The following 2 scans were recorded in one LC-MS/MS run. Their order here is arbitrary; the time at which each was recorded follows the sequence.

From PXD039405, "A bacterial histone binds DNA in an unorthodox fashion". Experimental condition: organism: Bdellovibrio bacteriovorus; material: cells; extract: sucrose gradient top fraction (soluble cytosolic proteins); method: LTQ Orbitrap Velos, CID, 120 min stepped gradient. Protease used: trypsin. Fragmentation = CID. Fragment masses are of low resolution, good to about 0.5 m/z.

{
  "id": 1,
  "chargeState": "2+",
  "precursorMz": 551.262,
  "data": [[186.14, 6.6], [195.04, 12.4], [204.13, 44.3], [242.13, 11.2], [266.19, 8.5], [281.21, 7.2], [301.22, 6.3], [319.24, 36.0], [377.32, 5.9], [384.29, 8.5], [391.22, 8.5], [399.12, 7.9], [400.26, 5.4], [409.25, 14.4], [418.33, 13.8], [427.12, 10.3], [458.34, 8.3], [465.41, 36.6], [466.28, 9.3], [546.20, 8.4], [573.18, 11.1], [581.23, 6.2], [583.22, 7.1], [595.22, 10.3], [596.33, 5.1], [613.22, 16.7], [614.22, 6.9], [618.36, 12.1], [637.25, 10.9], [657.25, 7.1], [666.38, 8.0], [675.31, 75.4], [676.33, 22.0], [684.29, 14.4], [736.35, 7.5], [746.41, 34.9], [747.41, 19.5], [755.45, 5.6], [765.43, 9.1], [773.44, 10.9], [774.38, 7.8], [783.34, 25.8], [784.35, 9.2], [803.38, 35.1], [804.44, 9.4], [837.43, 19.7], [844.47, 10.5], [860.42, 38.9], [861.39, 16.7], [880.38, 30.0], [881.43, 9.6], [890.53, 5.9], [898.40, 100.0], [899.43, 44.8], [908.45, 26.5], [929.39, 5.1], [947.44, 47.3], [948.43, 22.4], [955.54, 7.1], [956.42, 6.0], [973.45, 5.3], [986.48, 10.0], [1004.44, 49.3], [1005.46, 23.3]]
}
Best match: PGSGGAGEAVDGK, probability 99%
Peak assignments:
b11 898.40
y7 675.31
y12 1004.44
y11 947.44
b11 iso1 899.43
y2 204.13
y10 860.42
y11-18^2 465.41
y3 319.24
y9 803.38
y8 746.41
b11-18 880.38
b10 783.34
y12 iso1 1005.46
y11 iso1 948.43
y7 iso1 676.33
y8 iso1 747.41
y10 iso1 861.39
b8 613.22
b6-18 409.25
b9 684.29
y4 418.33
y6 618.36
b3 242.13
b6 427.12
b8-18 595.22
y12-18 986.48
b11-18 iso1 881.43
y9 iso1 804.44
b10 iso1 784.35
b10-18 765.43
b9-18 666.38
a6 399.12
b4-18 281.21
y7-18 657.25
b12 955.54
b8 iso1 614.22
y2-18 186.14
a10 755.45
b8-18 iso1 596.33
y11-18 929.39
RT: 28.6 min

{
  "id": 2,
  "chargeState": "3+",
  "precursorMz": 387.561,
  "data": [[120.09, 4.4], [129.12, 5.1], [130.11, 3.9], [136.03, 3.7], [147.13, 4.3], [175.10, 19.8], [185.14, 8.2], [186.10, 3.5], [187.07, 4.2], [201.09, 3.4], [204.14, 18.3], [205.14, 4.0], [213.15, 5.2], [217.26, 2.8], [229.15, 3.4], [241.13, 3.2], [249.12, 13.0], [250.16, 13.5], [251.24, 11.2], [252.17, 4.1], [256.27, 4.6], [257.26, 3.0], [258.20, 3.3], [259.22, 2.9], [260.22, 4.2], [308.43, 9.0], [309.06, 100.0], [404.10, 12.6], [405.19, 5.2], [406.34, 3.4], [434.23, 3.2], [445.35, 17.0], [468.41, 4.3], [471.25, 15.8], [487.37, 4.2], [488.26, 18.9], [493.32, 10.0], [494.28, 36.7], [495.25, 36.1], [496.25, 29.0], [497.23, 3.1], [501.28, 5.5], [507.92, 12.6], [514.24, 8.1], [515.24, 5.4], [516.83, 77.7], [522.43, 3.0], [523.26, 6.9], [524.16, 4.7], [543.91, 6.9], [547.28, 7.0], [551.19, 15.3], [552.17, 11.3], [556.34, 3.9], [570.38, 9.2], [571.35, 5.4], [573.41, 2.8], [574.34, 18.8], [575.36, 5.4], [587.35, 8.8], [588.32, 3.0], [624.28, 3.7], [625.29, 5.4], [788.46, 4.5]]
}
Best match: KPFDVEK(+57.02)LK, probability 90%
Peak assignments:
y8^2 516.83
b4 488.26
y4 574.34
y3 445.35
b8^2 or y8-18^2 507.92
b5 587.35
y4 iso1 575.36
y6 788.46
immonium F 120.09
y1 147.13
y7^2 468.41
y2 260.22
b5 iso1 588.32
RT: 46.5 min